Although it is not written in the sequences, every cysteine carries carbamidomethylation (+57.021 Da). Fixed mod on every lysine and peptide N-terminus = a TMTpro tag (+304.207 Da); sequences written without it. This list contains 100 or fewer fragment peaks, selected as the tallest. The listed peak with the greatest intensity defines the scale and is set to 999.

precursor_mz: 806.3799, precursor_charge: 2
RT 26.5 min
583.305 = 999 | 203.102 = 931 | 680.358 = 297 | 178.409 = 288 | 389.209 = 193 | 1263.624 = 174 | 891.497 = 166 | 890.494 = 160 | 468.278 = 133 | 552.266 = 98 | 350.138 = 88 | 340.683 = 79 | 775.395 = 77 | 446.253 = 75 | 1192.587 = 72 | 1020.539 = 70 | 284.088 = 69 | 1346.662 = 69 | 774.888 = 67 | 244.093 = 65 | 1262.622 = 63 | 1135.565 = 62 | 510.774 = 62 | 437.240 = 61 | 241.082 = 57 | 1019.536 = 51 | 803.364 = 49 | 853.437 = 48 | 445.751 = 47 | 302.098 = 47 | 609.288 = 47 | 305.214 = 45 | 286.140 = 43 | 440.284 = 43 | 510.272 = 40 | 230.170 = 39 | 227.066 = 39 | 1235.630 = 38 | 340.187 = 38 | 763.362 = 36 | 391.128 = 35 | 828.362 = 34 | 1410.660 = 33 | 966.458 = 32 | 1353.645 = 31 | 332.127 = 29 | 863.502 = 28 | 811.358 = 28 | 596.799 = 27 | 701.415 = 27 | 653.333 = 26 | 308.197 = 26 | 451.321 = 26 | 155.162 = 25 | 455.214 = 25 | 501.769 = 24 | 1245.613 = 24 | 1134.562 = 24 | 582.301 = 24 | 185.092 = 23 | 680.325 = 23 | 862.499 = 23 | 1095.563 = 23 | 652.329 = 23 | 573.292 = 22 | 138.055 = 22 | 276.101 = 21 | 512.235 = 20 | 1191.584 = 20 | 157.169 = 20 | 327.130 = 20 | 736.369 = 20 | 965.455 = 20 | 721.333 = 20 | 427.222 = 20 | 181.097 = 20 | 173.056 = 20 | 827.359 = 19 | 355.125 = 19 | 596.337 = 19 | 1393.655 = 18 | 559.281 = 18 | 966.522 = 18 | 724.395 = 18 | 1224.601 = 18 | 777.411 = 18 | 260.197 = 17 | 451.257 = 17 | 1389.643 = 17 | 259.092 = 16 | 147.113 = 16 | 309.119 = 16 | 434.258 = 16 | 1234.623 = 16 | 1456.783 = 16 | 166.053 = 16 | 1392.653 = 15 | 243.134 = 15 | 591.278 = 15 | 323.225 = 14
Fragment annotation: 203.102 y2+ | 350.138 y3+ | 468.278 b1+ | 583.305 b2+ | 680.358 b3+ | 777.411 b4+ | 890.494 b5+ | 1019.536 b6+ | 1134.562 b7+ | 1191.584 b8+ | 1262.622 b9+ | 185.092 y2-H2O+ | 286.140 y3-CH4SO+ | 332.127 y3-H2O+ | 965.455 y10-CH4SO+ | 440.284 a1+ | 862.499 a5+ | 1234.623 a9+ | 173.056 internal-DG | 243.134 internal-LE | 244.093 internal-DGA | 276.101 internal-GAM(ox) | 284.088 internal-EDG-H2O | 302.098 internal-EDG | 308.197 internal-PPL | 340.187 internal-PLE | 391.128 internal-DGAM(ox) | 437.240 internal-PPLE | 455.214 internal-PLED | 512.235 internal-PLEDG | 552.266 internal-PPLED | 609.288 internal-PPLEDG | 305.214 cleaved tag | 891.497 b5+ M+1
Hits:
1) YDPPLEDGAM(ox)PS, almost certain, 99%
Chemical formula: C64[13C]7H107N13[15N]2O25S; Calculated monoisotopic mass: 1610.7459 Da; Precursor mass error: -0.4 ppm; Matched intensity: 59%; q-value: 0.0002; Species: Homo sapiens; Order taken from the database: P11-S12

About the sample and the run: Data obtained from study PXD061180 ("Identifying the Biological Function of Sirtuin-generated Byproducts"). The sample under study is from Homo sapiens. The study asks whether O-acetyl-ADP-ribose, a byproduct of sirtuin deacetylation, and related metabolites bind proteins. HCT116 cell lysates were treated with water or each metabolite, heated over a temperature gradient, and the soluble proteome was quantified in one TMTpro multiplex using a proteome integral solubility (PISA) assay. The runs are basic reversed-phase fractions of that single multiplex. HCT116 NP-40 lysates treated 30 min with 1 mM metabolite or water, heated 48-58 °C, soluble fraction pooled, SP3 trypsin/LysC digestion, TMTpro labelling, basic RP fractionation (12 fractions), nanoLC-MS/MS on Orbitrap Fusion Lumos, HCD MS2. The sample: strain: HCT116; material: cell lysate; extract: soluble fraction after 48-58 °C heat gradient; multiplexed treatments: water control, O-acetyl-ADP-ribose, ADP-ribose, nicotinamide, NAD, AMP (1 mM each). The protease here was trypsin. MS instrument: Orbitrap Fusion Lumos | fragmentation: HCD.